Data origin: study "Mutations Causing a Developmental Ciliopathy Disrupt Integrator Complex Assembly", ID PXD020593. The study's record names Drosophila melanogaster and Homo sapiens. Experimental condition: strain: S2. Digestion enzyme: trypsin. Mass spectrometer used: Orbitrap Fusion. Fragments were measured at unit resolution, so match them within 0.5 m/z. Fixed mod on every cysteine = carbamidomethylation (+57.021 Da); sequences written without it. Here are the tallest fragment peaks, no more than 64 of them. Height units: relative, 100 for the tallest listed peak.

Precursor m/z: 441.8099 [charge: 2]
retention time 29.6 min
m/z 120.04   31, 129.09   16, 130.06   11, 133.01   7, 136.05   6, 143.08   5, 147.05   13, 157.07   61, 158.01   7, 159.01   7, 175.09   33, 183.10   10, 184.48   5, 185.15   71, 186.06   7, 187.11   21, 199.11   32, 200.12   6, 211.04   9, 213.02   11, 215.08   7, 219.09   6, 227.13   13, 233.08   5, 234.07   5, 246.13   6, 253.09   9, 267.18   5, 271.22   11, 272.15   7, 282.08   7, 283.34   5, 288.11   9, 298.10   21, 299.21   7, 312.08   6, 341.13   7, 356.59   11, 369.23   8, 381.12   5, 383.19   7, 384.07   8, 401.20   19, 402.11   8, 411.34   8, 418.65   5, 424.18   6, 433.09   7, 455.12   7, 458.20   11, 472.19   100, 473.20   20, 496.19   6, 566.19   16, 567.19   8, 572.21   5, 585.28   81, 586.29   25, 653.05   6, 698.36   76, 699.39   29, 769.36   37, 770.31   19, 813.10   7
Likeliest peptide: LALIALLR [firm, 99%]
Formula: C42H79N11O9; Theoretical neutral mass: 881.6062 Da; Precursor mass error: -1.1 ppm; Share of listed intensity explained: 59%; Backbone bonds with an ion: 7 of 7; From protein: Mediator of RNA polymerase II transcription subunit 13 (skd, Q7KTX8); Observed mass: 881.605 Da
Fragment annotation: 175.09 y1 | 288.11 y2 | 401.20 y3 | 472.19 y4 | 585.28 y5 | 698.36 y6 | 769.36 y7 | 185.15 b2 | 298.10 b3 | 384.07 y3-NH3 | 455.12 y4-NH3 | 157.07 a2 | 473.20 y4 isotope | 586.29 y5 isotope | 699.39 y6 isotope | 770.31 y7 isotope